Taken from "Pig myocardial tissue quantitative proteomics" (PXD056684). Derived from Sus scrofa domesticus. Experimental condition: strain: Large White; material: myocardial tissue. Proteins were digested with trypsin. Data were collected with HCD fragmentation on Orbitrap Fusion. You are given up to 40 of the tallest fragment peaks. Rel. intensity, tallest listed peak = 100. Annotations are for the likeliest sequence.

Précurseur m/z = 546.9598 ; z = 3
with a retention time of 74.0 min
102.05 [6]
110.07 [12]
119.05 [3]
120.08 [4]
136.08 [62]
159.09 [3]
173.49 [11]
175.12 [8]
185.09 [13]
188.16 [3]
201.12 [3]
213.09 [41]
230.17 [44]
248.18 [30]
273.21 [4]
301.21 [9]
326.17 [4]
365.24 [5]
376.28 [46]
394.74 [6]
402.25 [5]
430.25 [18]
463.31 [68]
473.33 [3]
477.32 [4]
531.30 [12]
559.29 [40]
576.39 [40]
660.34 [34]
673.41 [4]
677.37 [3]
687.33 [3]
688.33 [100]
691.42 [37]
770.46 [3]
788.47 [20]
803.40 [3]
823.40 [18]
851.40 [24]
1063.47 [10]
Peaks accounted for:
- 376.28: y1
- 463.31: y2
- 576.39: y3
- 691.42: y4
- 788.47: y5
- 394.74: y5^2
- 301.21: b1
- 430.25: b2
- 559.29: b3
- 688.33: b4
- 851.40: b5
- 1063.47: b7
- 673.41: y4-H2O
- 770.46: y5-H2O
- 273.21: a1
- 402.25: a2
- 531.30: a3
- 660.34: a4
- 823.40: a5
- 185.09: internal-PD-CO
- 201.12: internal-LS
- 213.09: internal-PD
- 326.17: internal-PDL
- 102.05: immonium E
- 136.08: immonium Y
- 230.17: intact tag
Top candidate: (+229.16)-AEEEYPDLSK(+229.16) (secure, 99%)
Formula: C67[13C]8H117N13[15N]2O25; Theoretical neutral mass: 1637.8554 Da; Cleavages seen: 9 of 9; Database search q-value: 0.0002